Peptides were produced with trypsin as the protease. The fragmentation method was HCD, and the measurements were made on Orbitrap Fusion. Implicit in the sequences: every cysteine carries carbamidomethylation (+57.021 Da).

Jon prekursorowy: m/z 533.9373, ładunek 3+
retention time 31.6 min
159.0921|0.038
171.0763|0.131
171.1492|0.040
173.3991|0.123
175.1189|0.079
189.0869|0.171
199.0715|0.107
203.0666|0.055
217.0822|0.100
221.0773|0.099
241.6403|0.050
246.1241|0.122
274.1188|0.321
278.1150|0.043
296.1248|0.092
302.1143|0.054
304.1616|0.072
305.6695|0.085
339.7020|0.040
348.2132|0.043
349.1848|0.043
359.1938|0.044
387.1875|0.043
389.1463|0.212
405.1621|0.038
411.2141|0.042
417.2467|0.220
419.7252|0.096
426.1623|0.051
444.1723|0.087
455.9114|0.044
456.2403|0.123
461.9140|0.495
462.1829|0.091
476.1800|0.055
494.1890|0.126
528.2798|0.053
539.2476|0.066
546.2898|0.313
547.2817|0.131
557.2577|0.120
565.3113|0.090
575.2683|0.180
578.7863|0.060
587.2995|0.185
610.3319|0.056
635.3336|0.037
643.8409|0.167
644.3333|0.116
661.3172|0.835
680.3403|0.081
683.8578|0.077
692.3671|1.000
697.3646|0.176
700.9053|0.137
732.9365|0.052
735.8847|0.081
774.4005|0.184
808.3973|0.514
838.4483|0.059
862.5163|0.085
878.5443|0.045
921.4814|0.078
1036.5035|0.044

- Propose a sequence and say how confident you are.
  ESPLRDQLDELER
Reliability: 99%

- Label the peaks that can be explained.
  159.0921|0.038 ?
171.0763|0.131 ?
171.1492|0.040 ?
173.3991|0.123 ?
175.1189|0.079 y1
189.0869|0.171 a2
199.0715|0.107 b2-H2O
203.0666|0.055 ?
217.0822|0.100 b2
221.0773|0.099 ?
241.6403|0.050 ?
246.1241|0.122 ?
274.1188|0.321 ?
278.1150|0.043 ?
296.1248|0.092 b3-H2O
302.1143|0.054 ?
304.1616|0.072 y2
305.6695|0.085 ?
339.7020|0.040 ?
348.2132|0.043 ?
349.1848|0.043 ?
359.1938|0.044 ?
387.1875|0.043 ?
389.1463|0.212 ?
405.1621|0.038 ?
411.2141|0.042 ?
417.2467|0.220 y3
419.7252|0.096 ?
426.1623|0.051 ?
444.1723|0.087 ?
455.9114|0.044 ?
456.2403|0.123 ?
461.9140|0.495 y11+++
462.1829|0.091 ?
476.1800|0.055 ?
494.1890|0.126 ?
528.2798|0.053 y4-H2O
539.2476|0.066 ?
546.2898|0.313 y4
547.2817|0.131 ?
557.2577|0.120 ?
565.3113|0.090 b5-H2O
575.2683|0.180 ?
578.7863|0.060 y9-NH3++
587.2995|0.185 y9++
610.3319|0.056 int PLRDQ
635.3336|0.037 y10-NH3++
643.8409|0.167 y10++
644.3333|0.116 ?
661.3172|0.835 y5
680.3403|0.081 b6-H2O
683.8578|0.077 y11-NH3++
692.3671|1.000 y11++
697.3646|0.176 ?
700.9053|0.137 ?
732.9365|0.052 ?
735.8847|0.081 y12++
774.4005|0.184 y6
808.3973|0.514 b7-H2O
838.4483|0.059 ?
862.5163|0.085 ?
878.5443|0.045 ?
921.4814|0.078 b8-H2O
1036.5035|0.044 b9-H2O